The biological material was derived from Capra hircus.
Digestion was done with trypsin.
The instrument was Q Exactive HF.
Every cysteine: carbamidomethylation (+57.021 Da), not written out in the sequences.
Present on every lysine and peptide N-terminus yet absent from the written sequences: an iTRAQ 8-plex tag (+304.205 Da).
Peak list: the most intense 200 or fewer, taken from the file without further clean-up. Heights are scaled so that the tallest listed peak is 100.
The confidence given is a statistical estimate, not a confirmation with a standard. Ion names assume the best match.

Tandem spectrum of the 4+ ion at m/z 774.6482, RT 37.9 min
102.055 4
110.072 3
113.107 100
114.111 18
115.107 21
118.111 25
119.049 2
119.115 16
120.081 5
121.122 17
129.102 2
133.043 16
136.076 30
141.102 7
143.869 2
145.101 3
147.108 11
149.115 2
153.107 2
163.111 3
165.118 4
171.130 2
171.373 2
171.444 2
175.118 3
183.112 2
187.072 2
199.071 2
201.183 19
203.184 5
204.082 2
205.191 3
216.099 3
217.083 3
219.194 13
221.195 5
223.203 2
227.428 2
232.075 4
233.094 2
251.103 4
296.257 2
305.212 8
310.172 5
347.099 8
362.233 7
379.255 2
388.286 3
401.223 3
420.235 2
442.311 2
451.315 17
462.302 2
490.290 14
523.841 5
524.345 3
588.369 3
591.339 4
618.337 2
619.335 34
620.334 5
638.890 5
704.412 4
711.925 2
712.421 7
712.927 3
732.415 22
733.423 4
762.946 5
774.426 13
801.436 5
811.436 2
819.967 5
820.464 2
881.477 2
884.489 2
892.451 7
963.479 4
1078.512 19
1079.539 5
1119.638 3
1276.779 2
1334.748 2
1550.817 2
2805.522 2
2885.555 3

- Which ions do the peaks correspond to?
  451.315 y1 | 442.311 y2²⁺ | 523.841 y3²⁺ | 588.369 y4²⁺ | 1276.779 y5 | 638.890 y5²⁺ | 712.421 y6²⁺ | 762.946 y7²⁺ | 819.967 y8²⁺ | 884.489 y9²⁺ | 362.233 b1 | 490.290 b2 | 619.335 b3 | 732.415 b4 | 892.451 b5 | 963.479 b6 | 1078.512 b7 | 462.302 a2 | 591.339 a3 | 187.072 internal AD | 199.071 internal SE-H2O | 216.099 internal NT | 217.083 internal SE | 232.075 internal CA | 251.103 internal YS | 347.099 internal CAD | 102.055 imm E | 133.043 imm C(cam) | 136.076 imm Y | 305.212 intact tag | 113.107 reporter ion | 114.111 reporter ion | 115.107 reporter ion | 118.111 reporter ion | 119.115 reporter ion | 121.122 reporter ion | 524.345 y3²⁺ iso1 | 620.334 b3 iso1 | 712.927 y6²⁺ iso1 | 733.423 b4 iso1 | 820.464 y8²⁺ iso1

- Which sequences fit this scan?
  GQELCADYSENTFTEYKK
P(correct): 0.99
Could also be: none close

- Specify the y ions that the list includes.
  y1, y2, y3, y4, y5, y6, y7, y8 and y9.

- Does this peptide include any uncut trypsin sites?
  Yes, 1: after K17.

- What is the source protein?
  Vitamin D-binding protein (GC, Q3MHN5, Bos taurus), residues 402 to 419; number of other genes with the same peptide: 1.

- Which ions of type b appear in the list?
  b1, b2, b3, b4, b5, b6 and b7.